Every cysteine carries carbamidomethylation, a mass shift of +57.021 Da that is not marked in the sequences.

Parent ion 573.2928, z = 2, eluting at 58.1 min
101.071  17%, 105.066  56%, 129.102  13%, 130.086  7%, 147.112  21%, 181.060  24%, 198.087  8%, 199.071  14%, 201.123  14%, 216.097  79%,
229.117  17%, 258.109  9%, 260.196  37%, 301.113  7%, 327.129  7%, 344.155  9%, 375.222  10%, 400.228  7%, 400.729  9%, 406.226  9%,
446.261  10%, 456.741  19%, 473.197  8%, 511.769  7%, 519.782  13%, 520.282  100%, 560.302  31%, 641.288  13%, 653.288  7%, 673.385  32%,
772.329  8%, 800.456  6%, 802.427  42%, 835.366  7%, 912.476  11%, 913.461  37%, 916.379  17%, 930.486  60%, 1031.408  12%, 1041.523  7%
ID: SQQEINADIK (confidence 99%)
Modified residues: none | Mass error: -1.2 ppm | Explained intensity: 64% | Bond coverage: 8 of 9 | Precursor neutral mass: 1144.571 Da | Order not fixed by the main ion series: S1-Q2
Fragment ions: b2 = 216.097 | y8 = 930.486 | y7 = 802.427 | y2 = 260.196 | y8-NH3 = 913.461 | y6 = 673.385 | y5 = 560.302 | y1 = 147.112 | y8-H2O++ = 456.741 | internal DI = 229.117 | Imm-Q = 101.071 | b2-NH3 = 199.071 | internal DI-CO = 201.123 | y1-H2O = 129.102 | y8-H2O = 912.476 | y3 = 375.222 | y4 = 446.261 | internal QE = 258.109 | b3 = 344.155 | b4 = 473.197 | b2-H2O = 198.087 | y1-NH3 = 130.086 | y9-NH3 = 1041.523 | b3-NH3 = 327.129 | internal NAD = 301.113

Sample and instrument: The sample was sourced from Homo sapiens. enzyme=trypsin. Fragmentation was done with HCD.